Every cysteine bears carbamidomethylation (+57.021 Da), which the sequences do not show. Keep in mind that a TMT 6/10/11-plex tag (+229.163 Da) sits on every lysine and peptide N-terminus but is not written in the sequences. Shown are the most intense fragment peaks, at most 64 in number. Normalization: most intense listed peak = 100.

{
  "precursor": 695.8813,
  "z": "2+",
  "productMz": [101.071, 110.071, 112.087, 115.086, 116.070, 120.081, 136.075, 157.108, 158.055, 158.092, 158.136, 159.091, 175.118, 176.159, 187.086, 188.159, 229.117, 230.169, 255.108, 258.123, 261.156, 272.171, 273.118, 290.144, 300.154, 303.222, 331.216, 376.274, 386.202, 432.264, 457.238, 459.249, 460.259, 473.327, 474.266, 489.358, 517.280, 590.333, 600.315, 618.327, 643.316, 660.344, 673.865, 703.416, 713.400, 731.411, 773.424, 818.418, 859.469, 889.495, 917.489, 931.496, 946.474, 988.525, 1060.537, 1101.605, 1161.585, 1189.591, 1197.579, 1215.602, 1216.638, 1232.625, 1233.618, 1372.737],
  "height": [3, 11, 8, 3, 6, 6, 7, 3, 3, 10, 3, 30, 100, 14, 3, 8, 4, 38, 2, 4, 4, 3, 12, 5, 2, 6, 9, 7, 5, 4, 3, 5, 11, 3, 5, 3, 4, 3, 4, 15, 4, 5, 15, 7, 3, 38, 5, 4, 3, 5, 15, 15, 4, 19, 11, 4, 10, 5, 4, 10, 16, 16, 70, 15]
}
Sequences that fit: {"TEGTLWALDR": "high, 99%"}
Calculated monoisotopic mass: 1389.7455 Da | Precursor error: +1.8 ppm | Explained intensity: 63% | Backbone bonds with an ion: 9 of 9 | Source protein: cAMP-dependent protein kinase regulatory subunit (NEMVEDRAFT_v1g234931, A7S513) | Protein's organism: Nematostella vectensis | Order not fixed by the main ion series: none
Ion assignments: y1 +R = 175.118; y2 +D = 290.144; y4 +AL = 474.266; y5 +W = 660.344; y6 +L = 773.424; y8 +GT = 931.496; y9 +E = 1060.537; b1 +T = 331.216; b2 +E = 460.259; b3 +G = 517.280; b4 +T = 618.327; b5 +L = 731.411; b6 +W = 917.489; b7 +A = 988.525; b8 +L = 1101.605; b9 +D = 1216.638; y1-H2O = 157.108; y1-NH3 = 158.092; y2-NH3 = 273.118; y3-NH3 = 386.202; y4-NH3 = 457.238; y5-NH3 = 643.316; b4-H2O = 600.315; b5-H2O = 713.400; a1 = 303.222; a2 = 432.264; a4 = 590.333; a5 = 703.416; a6 = 889.495; internal-LD = 229.117; internal-WA = 258.123; internal-ALD = 300.154; imm(R-NH3) = 112.087; imm(W) = 159.091; cleaved tag = 230.169

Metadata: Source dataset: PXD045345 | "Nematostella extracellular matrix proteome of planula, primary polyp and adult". The specimen is from Nematostella vectensis. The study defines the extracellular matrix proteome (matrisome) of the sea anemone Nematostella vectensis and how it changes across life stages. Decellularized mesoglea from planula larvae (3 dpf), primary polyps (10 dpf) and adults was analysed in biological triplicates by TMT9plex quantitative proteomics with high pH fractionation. The sample: material: decellularized mesoglea (extracellular matrix). Proteins were digested with trypsin. Spectrometer: Q Exactive.